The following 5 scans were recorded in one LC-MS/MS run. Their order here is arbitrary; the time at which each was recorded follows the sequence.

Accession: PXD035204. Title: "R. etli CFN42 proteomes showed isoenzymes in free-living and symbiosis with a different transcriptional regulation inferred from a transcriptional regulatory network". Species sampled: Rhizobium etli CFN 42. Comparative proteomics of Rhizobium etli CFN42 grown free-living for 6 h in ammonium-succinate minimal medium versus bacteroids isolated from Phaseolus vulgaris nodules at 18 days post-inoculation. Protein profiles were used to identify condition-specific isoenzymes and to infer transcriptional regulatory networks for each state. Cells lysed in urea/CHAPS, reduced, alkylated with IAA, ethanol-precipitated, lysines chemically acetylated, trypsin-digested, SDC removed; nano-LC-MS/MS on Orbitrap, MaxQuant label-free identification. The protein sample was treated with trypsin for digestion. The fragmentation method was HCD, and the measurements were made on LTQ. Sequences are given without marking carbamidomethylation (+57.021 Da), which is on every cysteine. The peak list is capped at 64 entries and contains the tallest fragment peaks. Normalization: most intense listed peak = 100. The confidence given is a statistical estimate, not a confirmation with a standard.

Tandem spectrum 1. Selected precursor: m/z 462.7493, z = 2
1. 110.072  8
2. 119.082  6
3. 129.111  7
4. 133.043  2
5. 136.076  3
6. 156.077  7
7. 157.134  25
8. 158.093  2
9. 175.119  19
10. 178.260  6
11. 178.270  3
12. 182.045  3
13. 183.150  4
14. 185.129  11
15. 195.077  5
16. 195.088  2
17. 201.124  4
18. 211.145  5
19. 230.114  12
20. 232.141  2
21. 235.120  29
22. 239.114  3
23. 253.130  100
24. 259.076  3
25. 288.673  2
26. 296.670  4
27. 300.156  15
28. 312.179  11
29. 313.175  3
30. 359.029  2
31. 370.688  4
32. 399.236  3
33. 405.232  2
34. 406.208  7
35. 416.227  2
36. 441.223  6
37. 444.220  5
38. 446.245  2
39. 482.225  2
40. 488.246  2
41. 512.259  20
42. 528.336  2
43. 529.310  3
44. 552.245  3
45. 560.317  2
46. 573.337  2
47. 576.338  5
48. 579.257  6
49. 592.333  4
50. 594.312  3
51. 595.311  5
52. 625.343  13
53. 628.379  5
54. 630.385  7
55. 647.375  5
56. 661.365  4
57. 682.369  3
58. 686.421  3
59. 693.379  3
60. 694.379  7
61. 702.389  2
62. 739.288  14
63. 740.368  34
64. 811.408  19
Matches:
* LADLAEHR (99%)
Fragment matches: 110.072 -> H immonium | 157.134 -> a2 | 158.093 -> y1-NH3 | 175.119 -> y1 | 185.129 -> b2 | 300.156 -> b3 | 312.179 -> y2 | 313.175 -> y5^2+ | 370.688 -> y6^2+ | 406.208 -> y7^2+ | 441.223 -> y3 | 512.259 -> y4 | 595.311 -> b6-H2O | 625.343 -> y5 | 740.368 -> y6 | 811.408 -> y7
Elution time: 36.6 minutes

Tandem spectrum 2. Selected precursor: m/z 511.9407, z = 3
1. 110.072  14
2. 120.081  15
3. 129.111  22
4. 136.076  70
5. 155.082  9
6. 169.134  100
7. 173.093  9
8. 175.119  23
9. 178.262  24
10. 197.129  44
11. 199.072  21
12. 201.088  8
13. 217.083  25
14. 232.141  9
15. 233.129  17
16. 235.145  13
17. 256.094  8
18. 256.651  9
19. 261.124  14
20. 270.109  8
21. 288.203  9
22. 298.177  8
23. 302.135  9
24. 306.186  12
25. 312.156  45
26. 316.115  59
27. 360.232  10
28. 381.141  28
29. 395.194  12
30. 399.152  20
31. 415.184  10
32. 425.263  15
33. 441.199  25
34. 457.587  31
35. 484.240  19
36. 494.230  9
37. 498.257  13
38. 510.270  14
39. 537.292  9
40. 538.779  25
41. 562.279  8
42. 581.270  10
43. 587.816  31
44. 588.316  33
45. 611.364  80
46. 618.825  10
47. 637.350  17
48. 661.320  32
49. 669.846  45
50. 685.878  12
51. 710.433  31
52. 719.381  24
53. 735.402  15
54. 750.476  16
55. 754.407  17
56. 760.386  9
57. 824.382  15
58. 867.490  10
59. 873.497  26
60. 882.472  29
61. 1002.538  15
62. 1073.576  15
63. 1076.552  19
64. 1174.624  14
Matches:
* YPVTAEYVVSHLR (99%)
Fragment matches: 110.072 -> H immonium | 136.076 -> Y immonium | 175.119 -> y1 | 233.129 -> a2 | 256.651 -> y4^2+ | 261.124 -> b2 | 288.203 -> y2 | 298.177 -> int. PVT | 302.135 -> int. TAE | 306.186 -> y5^2+ | 425.263 -> y3 | 457.587 -> y12^3+ | 498.257 -> int. PVTAE | 537.292 -> y9^2+ | 587.816 -> y10^2+ | 588.316 -> y10^2+ iso1 | 611.364 -> y5 | 637.350 -> y11^2+ | 661.320 -> b6 | 685.878 -> y12^2+ | 710.433 -> y6 | 824.382 -> b7 | 873.497 -> y7 | 1002.538 -> y8 | 1073.576 -> y9 | 1174.624 -> y10
Elution time: 120.5 minutes

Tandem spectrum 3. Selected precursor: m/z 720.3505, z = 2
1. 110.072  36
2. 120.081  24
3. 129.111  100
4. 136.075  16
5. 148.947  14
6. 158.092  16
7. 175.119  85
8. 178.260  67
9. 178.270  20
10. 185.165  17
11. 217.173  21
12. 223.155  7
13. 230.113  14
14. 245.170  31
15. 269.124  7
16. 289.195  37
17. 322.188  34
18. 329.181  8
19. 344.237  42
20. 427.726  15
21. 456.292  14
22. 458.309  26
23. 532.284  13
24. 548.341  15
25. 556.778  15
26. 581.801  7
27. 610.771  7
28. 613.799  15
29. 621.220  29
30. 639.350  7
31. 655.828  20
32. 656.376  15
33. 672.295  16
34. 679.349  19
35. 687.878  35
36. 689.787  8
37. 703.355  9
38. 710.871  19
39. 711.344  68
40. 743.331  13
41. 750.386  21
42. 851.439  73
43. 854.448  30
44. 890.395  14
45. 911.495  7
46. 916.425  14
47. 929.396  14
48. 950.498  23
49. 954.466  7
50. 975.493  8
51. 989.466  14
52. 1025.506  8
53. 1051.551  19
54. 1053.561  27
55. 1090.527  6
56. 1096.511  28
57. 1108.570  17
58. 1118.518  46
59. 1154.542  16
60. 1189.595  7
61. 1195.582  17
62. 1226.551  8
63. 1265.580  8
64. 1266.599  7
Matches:
* EREAFQEVEFR (99%)
Fragment matches: 120.081 -> F immonium | 158.092 -> y1-NH3 | 175.119 -> y1 | 269.124 -> b2-NH3 | 322.188 -> y2 | 532.284 -> y4-H2O | 655.828 -> y10^2+ | 679.349 -> y5 | 711.344 -> precursor-H2O^2+ | 890.395 -> b7 | 954.466 -> y7 | 989.466 -> b8 | 1025.506 -> y8 | 1118.518 -> b9 | 1154.542 -> y9 | 1265.580 -> b10
Elution time: 80.4 minutes

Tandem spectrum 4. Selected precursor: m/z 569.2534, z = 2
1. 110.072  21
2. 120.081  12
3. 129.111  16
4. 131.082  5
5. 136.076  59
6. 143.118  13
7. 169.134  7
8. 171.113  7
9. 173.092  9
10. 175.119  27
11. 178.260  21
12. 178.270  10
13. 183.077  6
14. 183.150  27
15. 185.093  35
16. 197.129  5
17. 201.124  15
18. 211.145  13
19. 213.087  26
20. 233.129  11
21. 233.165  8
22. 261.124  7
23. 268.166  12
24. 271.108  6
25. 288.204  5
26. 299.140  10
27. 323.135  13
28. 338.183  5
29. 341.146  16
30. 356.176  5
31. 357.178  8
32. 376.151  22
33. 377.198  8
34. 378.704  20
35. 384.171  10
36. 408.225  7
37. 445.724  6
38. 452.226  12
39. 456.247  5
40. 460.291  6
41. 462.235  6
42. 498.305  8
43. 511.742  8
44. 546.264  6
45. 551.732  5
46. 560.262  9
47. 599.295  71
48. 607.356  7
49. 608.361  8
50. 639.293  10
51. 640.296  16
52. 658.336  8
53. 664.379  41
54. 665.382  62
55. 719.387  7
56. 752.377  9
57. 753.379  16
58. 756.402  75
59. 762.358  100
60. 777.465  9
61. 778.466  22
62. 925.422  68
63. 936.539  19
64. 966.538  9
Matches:
* DPYYFNYR (99%)
Fragment matches: 120.081 -> F immonium | 136.076 -> Y immonium | 175.119 -> y1 | 185.093 -> a2 | 213.087 -> b2 | 338.183 -> y2 | 376.151 -> b3 | 452.226 -> y3 | 511.742 -> y7^2+ | 599.295 -> y4 | 762.358 -> y5 | 925.422 -> y6
Probably mixed in: EAGTIGFATLR, charge 2, m/z 568.31; its peaks: 288.204 -> y2 | 460.291 -> y4 | 607.356 -> y5 | 664.379 -> y6 | 777.465 -> y7
Elution time: 105.4 minutes

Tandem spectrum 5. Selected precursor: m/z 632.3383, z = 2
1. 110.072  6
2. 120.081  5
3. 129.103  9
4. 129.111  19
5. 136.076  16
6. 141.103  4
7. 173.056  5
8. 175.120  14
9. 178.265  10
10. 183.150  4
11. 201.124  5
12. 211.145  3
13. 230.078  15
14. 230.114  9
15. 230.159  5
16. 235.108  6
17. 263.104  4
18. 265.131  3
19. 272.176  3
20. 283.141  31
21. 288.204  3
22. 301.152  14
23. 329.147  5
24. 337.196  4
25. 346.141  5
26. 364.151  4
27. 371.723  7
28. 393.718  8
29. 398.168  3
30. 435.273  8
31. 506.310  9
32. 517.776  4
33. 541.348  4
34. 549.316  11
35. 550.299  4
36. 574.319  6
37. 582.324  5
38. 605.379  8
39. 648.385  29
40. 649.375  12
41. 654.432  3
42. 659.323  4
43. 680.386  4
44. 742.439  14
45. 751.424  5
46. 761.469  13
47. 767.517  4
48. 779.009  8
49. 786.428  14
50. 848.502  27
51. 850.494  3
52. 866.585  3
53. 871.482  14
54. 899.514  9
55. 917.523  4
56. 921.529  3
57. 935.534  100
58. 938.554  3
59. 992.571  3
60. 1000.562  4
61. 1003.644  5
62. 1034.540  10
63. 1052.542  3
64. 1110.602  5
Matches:
* GDGVSSIVNFLR (99%)
Fragment matches: 120.081 -> F immonium | 173.056 -> b2 | 175.120 -> y1 | 201.124 -> int. SI | 230.078 -> b3 | 288.204 -> y2 | 301.152 -> a4 | 329.147 -> b4 | 398.168 -> b5-H2O | 435.273 -> y3 | 549.316 -> y4 | 648.385 -> y5 | 761.469 -> y6 | 848.502 -> y7 | 917.523 -> y8-H2O | 935.534 -> y8
Probably mixed in: DFTLHVDFLR, charge 2, m/z 631.83; its peaks: 263.104 -> b2 | 364.151 -> b3 | 550.299 -> y4 | 786.428 -> y6 | 899.514 -> y7 | 1000.562 -> y8
Elution time: 154.0 minutes